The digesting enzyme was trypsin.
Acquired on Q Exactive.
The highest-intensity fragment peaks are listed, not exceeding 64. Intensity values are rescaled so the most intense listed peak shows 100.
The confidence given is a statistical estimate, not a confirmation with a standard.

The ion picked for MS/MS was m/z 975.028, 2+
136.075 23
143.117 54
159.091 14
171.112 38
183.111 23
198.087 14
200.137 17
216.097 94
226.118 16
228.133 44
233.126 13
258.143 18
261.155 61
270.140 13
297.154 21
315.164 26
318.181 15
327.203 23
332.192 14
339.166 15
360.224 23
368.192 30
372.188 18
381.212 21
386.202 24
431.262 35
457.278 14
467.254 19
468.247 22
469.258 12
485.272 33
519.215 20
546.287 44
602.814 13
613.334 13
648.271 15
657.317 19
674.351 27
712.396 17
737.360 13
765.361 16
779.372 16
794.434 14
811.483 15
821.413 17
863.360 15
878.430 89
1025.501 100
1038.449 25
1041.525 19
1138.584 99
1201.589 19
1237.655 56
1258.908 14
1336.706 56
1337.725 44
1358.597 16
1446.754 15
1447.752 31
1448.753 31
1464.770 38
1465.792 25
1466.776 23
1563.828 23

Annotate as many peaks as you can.
a2 at 143.117, b2 at 171.112, internal SQ-18 at 198.087, internal QV-28 at 200.137, internal SQ at 216.097, internal QV at 228.133, b3 at 258.143, y2 at 261.155, internal SQV-18 at 297.154, internal SQV at 315.164, internal LFG at 318.181, internal VQV at 327.203, y3 at 360.224, b4-18 at 368.192, b4 at 386.202, y4 at 431.262, a5 at 457.278, b5-18 at 467.254, b5-17 at 468.247, b5 at 485.272, y5 at 546.287, b6 at 613.334, y6-17 at 657.317, y6 at 674.351, b7 at 712.396, b8-17 at 794.434, y7 at 821.413, y8 at 878.430, y9 at 1025.501, y10 at 1138.584, y11 at 1237.655, y12 at 1336.706, y13-18 at 1446.754, y13-17 at 1447.752, y13-17 13C at 1448.753, y13 at 1464.770, y14 at 1563.828

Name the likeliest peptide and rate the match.
GISQVQVVLFGFQDAVNK [0.99]

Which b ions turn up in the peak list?
b2, b3, b4, b5, b6 and b7.

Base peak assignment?
The peak at m/z 1025.501 is y9: the last 9 residues (FGFQDAVNK), charge 1+.